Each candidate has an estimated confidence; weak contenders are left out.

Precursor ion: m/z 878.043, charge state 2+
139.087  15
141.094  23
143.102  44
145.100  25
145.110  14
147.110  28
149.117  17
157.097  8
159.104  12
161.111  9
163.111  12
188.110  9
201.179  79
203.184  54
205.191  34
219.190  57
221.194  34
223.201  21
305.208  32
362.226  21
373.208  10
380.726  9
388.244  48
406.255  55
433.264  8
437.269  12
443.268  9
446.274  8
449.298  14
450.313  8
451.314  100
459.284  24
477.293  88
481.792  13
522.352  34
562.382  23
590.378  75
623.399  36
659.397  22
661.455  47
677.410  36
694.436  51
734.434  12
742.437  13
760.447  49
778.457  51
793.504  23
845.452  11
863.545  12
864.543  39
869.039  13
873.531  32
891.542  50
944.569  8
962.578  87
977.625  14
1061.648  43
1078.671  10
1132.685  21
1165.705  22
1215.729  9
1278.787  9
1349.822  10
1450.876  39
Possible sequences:
* (+304.21)-TALSTIAVATAK(+304.21) - 99%
Elemental formula: C64[13C]14H139N19[15N]2O23
Share of listed intensity explained: 57%
Bond coverage: 11 of 11
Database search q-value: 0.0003
Annotated peaks:
internal ALST	373.208
b1	406.255
a2	449.298
y1	451.314
b2-H2O	459.284
b2	477.293
y2	522.352
a3	562.382
b3	590.378
y3	623.399
b4-H2O	659.397
b4	677.410
y4	694.436
b5-H2O	760.447
b5	778.457
y5	793.504
a6	863.545
y6	864.543
precursor-H2O^2	869.039
b6-H2O	873.531
b6	891.542
b7-H2O	944.569
b7	962.578
y7	977.625
b8	1061.648
y8	1078.671
b9	1132.685
y9	1165.705
y10	1278.787
y11	1349.822

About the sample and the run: This sample is of Sus scrofa domesticus origin. Experimental condition: run type: fraction series; strain: Duroc x Landrace x Large White crossbred; material: longissimus dorsi skeletal muscle; multiplexed diets: control (1.31% lysine), lysine deficiency (0.83% lysine), lysine rescue, pooled reference; fraction: 8. Protein cleavage by trypsin. Recorded with HCD fragmentation (instrument: Orbitrap Fusion).